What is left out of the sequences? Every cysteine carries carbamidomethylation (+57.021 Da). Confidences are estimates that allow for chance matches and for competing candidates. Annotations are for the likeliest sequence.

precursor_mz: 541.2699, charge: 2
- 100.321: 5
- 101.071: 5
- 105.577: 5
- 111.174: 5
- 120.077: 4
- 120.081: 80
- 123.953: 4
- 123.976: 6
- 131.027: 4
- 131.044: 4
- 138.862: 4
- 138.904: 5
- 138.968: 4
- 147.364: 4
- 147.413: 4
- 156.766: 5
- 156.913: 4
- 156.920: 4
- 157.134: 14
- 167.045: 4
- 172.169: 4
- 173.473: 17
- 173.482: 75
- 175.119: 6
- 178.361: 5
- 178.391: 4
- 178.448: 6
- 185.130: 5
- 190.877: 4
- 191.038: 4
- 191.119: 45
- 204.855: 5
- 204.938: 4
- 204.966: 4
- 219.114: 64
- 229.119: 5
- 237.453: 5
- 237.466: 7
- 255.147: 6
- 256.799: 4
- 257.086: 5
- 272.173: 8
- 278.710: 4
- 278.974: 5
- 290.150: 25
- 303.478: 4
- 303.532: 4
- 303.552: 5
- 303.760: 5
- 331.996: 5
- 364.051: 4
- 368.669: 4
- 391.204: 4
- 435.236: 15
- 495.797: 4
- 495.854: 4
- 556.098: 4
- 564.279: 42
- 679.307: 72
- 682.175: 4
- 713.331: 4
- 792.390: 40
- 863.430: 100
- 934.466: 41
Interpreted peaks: imm F (120.081), internal-AL-CO (157.134), y1 (175.119), internal-AL (185.130), a2 (191.119), b2 (219.114), internal-LD (229.119), y2-NH3 (255.147), y2 (272.173), b3 (290.150), y3 (435.236), y4 (564.279), y5 (679.307), y6 (792.390), y7 (863.430), y8 (934.466)
Shortlist:
- FAALDEYPR: high, 99%
Molecular formula: C50H72N12O15
Precursor error: +1.1 ppm
Intensity explained: 65%
Backbone bonds with an ion: 8 of 8
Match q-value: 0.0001
Neutral mass: 1080.525 Da

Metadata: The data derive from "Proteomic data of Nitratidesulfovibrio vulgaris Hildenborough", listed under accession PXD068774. The sample was obtained from Nitratidesulfovibrio vulgaris str. Hildenborough. Recorded for this sample: strain: Hildenborough DSM 644; material: whole cell pellet; treatment: no sulfamethoxazole; dose: 0 µM; medium: hydrogen, acetate, sulfate; time: day 31, late stationary phase; extract: tryptic digest of crude extract. The peptides come from proteins digested with trypsin. Acquired on Orbitrap Fusion with HCD.